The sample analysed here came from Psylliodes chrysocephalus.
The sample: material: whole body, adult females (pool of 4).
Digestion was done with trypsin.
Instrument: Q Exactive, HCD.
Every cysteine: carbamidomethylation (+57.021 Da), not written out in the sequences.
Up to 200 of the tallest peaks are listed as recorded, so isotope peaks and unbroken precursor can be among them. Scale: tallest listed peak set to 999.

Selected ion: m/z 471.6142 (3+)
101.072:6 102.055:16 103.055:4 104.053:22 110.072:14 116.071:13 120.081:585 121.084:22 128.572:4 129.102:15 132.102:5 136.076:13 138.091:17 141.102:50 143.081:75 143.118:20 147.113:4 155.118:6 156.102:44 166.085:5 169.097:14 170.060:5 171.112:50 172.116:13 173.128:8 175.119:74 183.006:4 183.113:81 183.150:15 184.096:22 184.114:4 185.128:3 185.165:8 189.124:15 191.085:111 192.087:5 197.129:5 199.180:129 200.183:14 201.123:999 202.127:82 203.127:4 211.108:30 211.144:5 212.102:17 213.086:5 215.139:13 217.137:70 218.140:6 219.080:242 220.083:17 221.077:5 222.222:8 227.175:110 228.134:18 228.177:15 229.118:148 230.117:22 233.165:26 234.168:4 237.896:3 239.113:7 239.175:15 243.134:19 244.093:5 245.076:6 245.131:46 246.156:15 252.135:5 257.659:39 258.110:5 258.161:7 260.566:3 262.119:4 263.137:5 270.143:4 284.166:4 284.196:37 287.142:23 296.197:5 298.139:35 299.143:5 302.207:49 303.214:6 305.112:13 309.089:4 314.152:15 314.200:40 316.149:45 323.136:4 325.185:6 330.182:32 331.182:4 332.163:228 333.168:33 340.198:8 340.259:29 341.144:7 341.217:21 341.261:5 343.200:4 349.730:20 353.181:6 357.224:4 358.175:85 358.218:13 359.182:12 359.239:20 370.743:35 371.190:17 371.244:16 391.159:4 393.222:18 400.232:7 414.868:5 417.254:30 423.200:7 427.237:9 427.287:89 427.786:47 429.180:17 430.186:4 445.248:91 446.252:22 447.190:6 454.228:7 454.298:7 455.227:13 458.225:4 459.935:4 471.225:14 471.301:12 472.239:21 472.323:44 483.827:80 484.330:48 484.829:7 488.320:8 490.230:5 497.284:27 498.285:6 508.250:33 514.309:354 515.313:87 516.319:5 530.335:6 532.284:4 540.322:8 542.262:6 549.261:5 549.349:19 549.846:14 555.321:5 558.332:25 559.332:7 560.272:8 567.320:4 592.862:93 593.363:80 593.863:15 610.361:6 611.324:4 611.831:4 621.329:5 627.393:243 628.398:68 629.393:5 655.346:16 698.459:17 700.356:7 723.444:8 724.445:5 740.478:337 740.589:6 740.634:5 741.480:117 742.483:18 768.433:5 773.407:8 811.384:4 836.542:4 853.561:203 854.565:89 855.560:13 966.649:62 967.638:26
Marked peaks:
104.053	imm(M)
175.119	y_1
183.150	int LP-CO
191.085	int SM-CO
192.087	int SM-CO isotope
199.180	int II-CO
200.183	int II-CO isotope
201.123	a_2
202.127	a_2 isotope
203.127	a_2 2nd isotope
211.108	b_2-H2O
211.144	int LP
212.102	int PN
217.137	int MI-CO
218.140	int MI-CO isotope
219.080	int SM
220.083	int SM isotope
227.175	int II
228.177	int II isotope
229.118	b_2
245.131	int MI
257.659	y_4++
258.161	y_4++ isotope
298.139	b_3-H2O
299.143	b_3-H2O isotope
303.214	y_2
314.152	int LSM-H2O
314.200	y_5++
316.149	b_3
325.185	int LPN
332.163	int LSM
333.168	int LSM isotope
340.198	int PNK
340.259	int III
341.261	int III isotope
358.218	int MII
370.743	y_6++
371.244	y_6++ isotope
400.232	y_3-NH3
417.254	y_3
427.287	y_7++
427.786	y_7++ isotope
429.180	b_4-H2O
430.186	b_4-H2O isotope
445.248	int LSMI
446.252	int LSMI isotope
447.190	b_4
471.301	int MIII
483.827	y_8++
484.330	y_8++ isotope
484.829	y_8++ 2nd isotope
497.284	y_4-NH3
498.285	y_4-NH3 isotope
514.309	y_4
515.313	y_4 isotope
516.319	y_4 2nd isotope
542.262	b_5-H2O
549.349	y_9++
549.846	y_9++ isotope
560.272	b_5
592.862	y_10++
593.363	y_10++ isotope
593.863	y_10++ 2nd isotope
610.361	y_5-NH3
627.393	y_5
628.398	y_5 isotope
655.346	b_6-H2O
723.444	y_6-NH3
724.445	y_6-NH3 isotope
740.478	y_6
741.480	y_6 isotope
742.483	y_6 2nd isotope
768.433	b_7-H2O
836.542	y_7-NH3
853.561	y_7
854.565	y_7 isotope
966.649	y_8
Best hit: DLSMIIILPNKR (99%)
PTMs: none
Elemental formula: C63H113N17O17S
Precursor mass error: -0.9 ppm
Share of listed intensity explained: 71%
Protein: Serpin domain-containing protein (PSYICH_LOCUS9422, A0A9P0D215)
Taxon: Psylliodes chrysocephalus
Neutral mass: 1411.821 Da
Order taken from the database: D1-L2